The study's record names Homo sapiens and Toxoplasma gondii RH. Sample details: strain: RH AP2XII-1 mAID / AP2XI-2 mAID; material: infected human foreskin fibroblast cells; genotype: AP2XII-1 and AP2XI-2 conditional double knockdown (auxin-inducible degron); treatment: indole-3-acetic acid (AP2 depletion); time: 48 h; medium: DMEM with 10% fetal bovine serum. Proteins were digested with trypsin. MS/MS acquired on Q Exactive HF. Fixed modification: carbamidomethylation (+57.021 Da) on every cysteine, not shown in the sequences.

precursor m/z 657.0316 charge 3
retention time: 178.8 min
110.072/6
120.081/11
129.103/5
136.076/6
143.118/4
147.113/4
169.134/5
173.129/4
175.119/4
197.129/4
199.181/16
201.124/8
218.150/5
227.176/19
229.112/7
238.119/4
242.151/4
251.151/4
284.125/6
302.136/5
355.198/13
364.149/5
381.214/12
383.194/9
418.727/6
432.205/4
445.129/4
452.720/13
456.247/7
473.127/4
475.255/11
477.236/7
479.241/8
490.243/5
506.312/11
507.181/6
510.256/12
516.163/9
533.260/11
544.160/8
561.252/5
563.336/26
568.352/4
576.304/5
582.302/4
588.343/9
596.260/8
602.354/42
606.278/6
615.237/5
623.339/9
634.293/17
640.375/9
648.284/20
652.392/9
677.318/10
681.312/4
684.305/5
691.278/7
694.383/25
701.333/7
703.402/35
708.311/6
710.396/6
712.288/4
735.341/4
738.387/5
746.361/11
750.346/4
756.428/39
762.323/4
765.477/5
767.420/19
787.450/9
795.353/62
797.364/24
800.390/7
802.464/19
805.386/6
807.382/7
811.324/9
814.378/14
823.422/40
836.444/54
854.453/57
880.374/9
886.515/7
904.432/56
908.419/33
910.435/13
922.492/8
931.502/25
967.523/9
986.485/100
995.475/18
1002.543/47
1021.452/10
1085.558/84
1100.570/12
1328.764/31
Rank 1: HLAALGFGSIAEVTPSAVTK - firm
Elemental formula: C89H145N23O27; Calculated monoisotopic mass: 1968.0680 Da; Backbone bonds with an ion: 12 of 19; Measured neutral mass: 1968.073 Da
Peak identities: 147.113 y1, 602.354 y6, 703.402 y7, 802.464 y8, 931.502 y9, 1002.543 y10, 251.151 b2, 506.312 b5, 563.336 b6, 710.396 b7, 767.420 b8, 854.453 b9, 967.523 b10, 129.103 y1-H2O, 201.124 y4-NH3++, 836.444 b9-H2O, 418.727 b9-H2O++, 242.151 int. ALG, 355.198 int. PSAV, 456.247 int. PSAVT, 110.072 imm H, 120.081 imm F
Further peaks fit a co-eluting peptide: LLVYEALEYAK [z=2] - 218.150 y2, 227.176 b2, 381.214 y3, 510.256 y4, 623.339 y5, 694.383 y6, 823.422 y7, 986.485 y8, 1085.558 y9